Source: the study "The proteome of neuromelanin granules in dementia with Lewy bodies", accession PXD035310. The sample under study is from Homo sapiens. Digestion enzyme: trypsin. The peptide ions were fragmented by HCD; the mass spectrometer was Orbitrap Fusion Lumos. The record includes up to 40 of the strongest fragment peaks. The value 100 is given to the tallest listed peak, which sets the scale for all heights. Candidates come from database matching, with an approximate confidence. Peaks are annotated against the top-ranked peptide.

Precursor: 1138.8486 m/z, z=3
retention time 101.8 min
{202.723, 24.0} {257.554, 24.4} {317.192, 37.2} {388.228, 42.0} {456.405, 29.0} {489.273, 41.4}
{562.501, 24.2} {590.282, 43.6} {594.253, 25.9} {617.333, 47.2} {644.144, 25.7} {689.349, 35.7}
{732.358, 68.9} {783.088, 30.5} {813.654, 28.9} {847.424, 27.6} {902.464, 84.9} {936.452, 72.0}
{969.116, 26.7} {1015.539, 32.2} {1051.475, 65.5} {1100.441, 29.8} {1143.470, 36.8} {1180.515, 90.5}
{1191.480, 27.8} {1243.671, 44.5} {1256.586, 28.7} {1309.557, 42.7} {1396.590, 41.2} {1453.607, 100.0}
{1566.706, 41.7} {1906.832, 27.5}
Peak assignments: y3 317.192, y4 388.228, y5 489.273, y7 617.333, y8 732.358, y10 936.452, y11 1051.475, y12 1180.515, y13 1309.557, y14 1396.590, y15 1453.607, y16 1566.706, y22 2+ 1143.470, b5 590.282, b6 689.349, b8 902.464, b9 1015.539, y23-H2O 2+ 1191.480
Ranking:
1. VTEM(ox)LVNVLNIC(cam)SDDELGSEEDGFDGATAAAR: near certain
PTMs: oxidation on M4 and carbamidomethylation on C12
Elemental formula: C140H224N38O57S2
Precursor mass error: +0.0 ppm
Bond coverage: 17 of 31
Protein: Protein phosphatase 3 catalytic subunit alpha (PPP3CA, Q08209)
Protein positions: 361-392
Residues whose order the peaks leave open: V1-L5, N7-V8, I11-E16, G23-F24, G26-A27, A30-R32